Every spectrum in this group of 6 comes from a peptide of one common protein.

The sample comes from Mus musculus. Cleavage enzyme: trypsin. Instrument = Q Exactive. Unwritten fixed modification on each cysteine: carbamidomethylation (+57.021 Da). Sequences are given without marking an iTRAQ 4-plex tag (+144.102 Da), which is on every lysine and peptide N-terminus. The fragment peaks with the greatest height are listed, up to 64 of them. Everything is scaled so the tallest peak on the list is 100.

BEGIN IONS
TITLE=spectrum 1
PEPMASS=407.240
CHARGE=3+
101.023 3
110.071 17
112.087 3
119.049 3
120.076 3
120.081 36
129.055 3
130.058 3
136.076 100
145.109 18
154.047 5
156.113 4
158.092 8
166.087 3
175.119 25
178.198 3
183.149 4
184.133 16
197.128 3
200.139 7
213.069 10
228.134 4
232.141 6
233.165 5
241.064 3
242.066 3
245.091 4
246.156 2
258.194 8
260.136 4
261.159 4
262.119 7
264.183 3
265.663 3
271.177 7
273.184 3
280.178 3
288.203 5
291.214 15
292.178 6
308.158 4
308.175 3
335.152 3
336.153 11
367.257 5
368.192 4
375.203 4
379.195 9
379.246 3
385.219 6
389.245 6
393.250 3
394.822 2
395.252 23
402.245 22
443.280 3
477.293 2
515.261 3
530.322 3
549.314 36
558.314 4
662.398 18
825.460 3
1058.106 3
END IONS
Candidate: IHYLFNLR
Estimated probability: 0.99
Identified fragments:
* 110.07 = immonium H
* 112.09 = immonium R-NH3
* 120.08 = immonium F
* 136.08 = immonium Y
* 145.11 = whole tag
* 158.09 = y1-NH3
* 175.12 = y1
* 200.14 = internal-NL-CO
* 228.13 = internal-NL
* 233.17 = internal-LF-CO
* 258.19 = b1
* 261.16 = internal-LF
* 262.12 = internal-FN
* 271.18 = y2-NH3
* 288.20 = y2
* 367.26 = a2
* 375.20 = internal-LFN
* 385.22 = y3-NH3
* 395.25 = b2
* 402.25 = y3
* 530.32 = a3
* 549.31 = y4
* 558.31 = b3
* 662.40 = y5
* 825.46 = y6

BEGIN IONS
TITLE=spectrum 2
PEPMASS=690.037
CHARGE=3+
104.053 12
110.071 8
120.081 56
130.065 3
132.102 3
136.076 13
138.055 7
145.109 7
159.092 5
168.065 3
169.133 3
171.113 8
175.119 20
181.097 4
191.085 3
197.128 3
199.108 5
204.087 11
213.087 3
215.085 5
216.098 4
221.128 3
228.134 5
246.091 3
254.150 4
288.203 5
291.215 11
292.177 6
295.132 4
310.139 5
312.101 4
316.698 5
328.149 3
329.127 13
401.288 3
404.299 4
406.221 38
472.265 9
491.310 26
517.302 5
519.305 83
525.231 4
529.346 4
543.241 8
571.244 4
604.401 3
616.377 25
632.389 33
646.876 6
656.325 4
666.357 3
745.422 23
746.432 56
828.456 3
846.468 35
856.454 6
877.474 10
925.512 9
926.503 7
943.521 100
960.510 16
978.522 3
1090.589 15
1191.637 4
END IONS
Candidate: FNIINMTFPTESQIIR
Estimated probability: 0.99
Identified fragments:
* 104.05 = immonium M
* 120.08 = immonium F
* 145.11 = whole tag
* 171.11 = internal-PT-CO
* 175.12 = y1
* 181.10 = internal-PT-H2O
* 199.11 = internal-PT
* 216.10 = internal-SQ
* 228.13 = internal-NI
* 246.09 = internal-NM
* 288.20 = y2
* 292.18 = b1
* 310.14 = internal-PTE-H2O
* 328.15 = internal-PTE
* 401.29 = y3
* 406.22 = b2
* 472.27 = y8++
* 491.31 = a3
* 519.31 = b3
* 529.35 = y4
* 543.24 = internal-PTESQ
* 616.38 = y5
* 632.39 = b4
* 656.33 = internal-PTESQI
* 745.42 = y6
* 746.43 = b5
* 828.46 = y7-H2O
* 846.47 = y7
* 877.47 = b6
* 925.51 = y8-H2O
* 926.50 = y8-NH3
* 943.52 = y8
* 960.51 = b7-H2O
* 978.52 = b7
* 1090.59 = y9
* 1191.64 = y10

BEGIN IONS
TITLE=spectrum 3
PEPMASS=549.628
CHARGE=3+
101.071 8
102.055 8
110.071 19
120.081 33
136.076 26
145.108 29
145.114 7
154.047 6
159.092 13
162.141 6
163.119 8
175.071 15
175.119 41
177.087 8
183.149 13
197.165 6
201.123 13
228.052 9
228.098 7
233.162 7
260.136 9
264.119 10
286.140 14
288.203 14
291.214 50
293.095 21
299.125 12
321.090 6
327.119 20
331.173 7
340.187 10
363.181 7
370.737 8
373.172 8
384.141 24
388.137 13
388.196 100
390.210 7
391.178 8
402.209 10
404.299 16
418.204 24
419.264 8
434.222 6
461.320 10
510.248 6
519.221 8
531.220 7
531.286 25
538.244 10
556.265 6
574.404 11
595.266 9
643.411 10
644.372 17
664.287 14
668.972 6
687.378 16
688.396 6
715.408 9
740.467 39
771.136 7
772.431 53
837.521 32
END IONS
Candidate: DMFGSQPPLELIR
Estimated probability: 0.99
Identified fragments:
* 101.07 = immonium Q
* 102.06 = immonium E
* 120.08 = immonium F
* 145.11 = whole tag
* 175.12 = y1
* 260.14 = b1
* 288.20 = y2
* 340.19 = internal-PLE
* 363.18 = a2
* 370.74 = y6++
* 391.18 = b2
* 419.26 = y7++
* 510.25 = a3
* 538.24 = b3
* 595.27 = b4
* 643.41 = y5
* 664.29 = b5-H2O
* 740.47 = y6
* 837.52 = y7

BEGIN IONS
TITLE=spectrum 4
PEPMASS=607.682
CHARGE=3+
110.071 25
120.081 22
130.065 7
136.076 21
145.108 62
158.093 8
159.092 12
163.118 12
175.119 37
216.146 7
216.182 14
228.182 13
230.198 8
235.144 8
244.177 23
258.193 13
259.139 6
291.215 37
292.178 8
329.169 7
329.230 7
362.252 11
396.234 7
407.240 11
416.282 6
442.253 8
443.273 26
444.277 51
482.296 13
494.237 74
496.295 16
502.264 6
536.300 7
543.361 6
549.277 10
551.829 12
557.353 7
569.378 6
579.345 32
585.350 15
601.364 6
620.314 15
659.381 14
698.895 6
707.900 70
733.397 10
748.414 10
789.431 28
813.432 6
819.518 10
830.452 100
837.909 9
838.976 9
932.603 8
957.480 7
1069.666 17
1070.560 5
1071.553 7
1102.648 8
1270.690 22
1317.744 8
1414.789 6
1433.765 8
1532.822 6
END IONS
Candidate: VYPSQKPLASWTR
Estimated probability: 0.99
Identified fragments:
* 136.08 = immonium Y
* 145.11 = whole tag
* 158.09 = y1-NH3
* 159.09 = immonium W
* 175.12 = y1
* 216.18 = a1
* 244.18 = b1
* 259.14 = y2-NH3
* 407.24 = b2
* 496.30 = b6++
* 549.28 = y4
* 551.83 = y8++
* 585.35 = internal-PSQK
* 601.36 = b8++
* 620.31 = y5
* 659.38 = y10++
* 698.90 = y11-H2O++
* 707.90 = y11++
* 733.40 = y6
* 789.43 = y12++
* 813.43 = y7-NH3
* 830.45 = y7
* 1102.65 = y8
* 1317.74 = y10
* 1414.79 = y11

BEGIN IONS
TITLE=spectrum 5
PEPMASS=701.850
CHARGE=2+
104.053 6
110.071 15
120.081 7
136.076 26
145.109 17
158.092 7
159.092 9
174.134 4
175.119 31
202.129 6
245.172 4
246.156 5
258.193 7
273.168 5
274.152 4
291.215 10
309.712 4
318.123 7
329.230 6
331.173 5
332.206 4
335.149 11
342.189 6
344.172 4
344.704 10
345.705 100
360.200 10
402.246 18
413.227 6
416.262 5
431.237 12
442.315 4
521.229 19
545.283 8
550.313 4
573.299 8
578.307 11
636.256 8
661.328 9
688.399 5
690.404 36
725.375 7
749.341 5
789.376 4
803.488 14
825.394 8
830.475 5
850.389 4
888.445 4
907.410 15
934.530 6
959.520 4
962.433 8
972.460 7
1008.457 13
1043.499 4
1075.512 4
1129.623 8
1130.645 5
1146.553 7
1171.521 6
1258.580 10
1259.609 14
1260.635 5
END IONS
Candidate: GASAFFITECR
Estimated probability: 0.99
Identified fragments:
* 120.08 = immonium F
* 145.11 = whole tag
* 158.09 = y1-NH3
* 174.13 = a1
* 175.12 = y1
* 202.13 = b1
* 245.17 = a2
* 273.17 = b2
* 318.12 = y2-NH3
* 332.21 = a3
* 335.15 = y2
* 342.19 = b3-H2O
* 360.20 = b3
* 413.23 = b4-H2O
* 431.24 = b4
* 550.31 = a5
* 578.31 = b5
* 725.38 = b6
* 825.39 = y6
* 972.46 = y7
* 1043.50 = y8

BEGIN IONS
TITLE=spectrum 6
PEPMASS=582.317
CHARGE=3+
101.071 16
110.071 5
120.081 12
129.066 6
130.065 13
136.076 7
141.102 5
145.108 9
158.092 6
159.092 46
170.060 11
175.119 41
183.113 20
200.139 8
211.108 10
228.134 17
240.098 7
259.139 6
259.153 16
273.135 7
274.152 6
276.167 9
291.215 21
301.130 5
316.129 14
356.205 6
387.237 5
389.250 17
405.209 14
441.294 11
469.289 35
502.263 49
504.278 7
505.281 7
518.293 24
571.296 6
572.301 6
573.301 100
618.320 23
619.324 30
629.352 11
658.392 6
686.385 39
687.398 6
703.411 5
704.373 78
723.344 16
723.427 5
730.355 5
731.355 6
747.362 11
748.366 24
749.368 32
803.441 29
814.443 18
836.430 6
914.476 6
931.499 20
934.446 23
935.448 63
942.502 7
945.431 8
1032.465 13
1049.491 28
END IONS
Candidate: ELDALQQVWEITR
Estimated probability: 0.99
Identified fragments:
* 101.07 = immonium Q
* 145.11 = whole tag
* 158.09 = y1-NH3
* 159.09 = immonium W
* 175.12 = y1
* 200.14 = internal-QV-CO
* 228.13 = internal-QV
* 259.14 = y2-NH3
* 274.15 = b1
* 276.17 = y2
* 316.13 = internal-WE
* 387.24 = b2
* 389.25 = y3
* 502.26 = b3
* 518.29 = y4
* 573.30 = b4
* 658.39 = a5
* 686.39 = b5
* 704.37 = y5
* 803.44 = y6
* 814.44 = b6
* 914.48 = y7-NH3
* 931.50 = y7
* 942.50 = b7

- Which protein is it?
  Dynein axonemal heavy chain 2 (Dnah2, P0C6F1).